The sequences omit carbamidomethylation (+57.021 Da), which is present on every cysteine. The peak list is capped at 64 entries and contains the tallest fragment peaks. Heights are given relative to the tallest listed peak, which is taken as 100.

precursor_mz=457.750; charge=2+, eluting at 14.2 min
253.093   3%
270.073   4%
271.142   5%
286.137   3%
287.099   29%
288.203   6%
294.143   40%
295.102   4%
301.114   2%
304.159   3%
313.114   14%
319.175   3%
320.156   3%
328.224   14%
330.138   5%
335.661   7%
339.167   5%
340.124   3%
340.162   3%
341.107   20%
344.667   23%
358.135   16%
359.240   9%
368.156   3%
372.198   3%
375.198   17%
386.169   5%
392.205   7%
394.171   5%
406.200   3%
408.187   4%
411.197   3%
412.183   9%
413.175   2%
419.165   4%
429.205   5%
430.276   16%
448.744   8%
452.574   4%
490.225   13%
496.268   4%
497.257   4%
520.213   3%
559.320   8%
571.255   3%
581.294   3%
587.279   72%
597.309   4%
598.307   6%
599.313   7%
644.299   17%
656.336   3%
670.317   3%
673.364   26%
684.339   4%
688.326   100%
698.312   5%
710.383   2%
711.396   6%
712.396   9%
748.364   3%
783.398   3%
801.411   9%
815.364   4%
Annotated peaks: 375.198 y_3, 490.225 y_4, 587.279 y_5, 294.143 y_5++, 688.326 y_6, 344.667 y_6++, 801.411 y_7, 328.224 b_3, 670.317 y_6-H2O, 335.661 y_6-H2O++, 783.398 y_7-H2O, 392.205 y_7-H2O++, 448.744 precursor-H2O++
Candidate peptides:
1. LITPDEAR, probability 0.99
Formula: C39H67N11O14 | Backbone bonds with an ion: 5 of 7 | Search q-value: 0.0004 | Organism: Myxococcus xanthus | Neutral mass: 913.485 Da | Order not fixed by the main ion series: E6-R8

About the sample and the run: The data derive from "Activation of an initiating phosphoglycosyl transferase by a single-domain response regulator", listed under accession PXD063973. The material is from Myxococcus xanthus DK 1622. Experimental condition: strain: DK1622 background; material: cells. Digestion enzyme: trypsin. Fragmentation was carried out by HCD, with Orbitrap Exploris 480 as the instrument.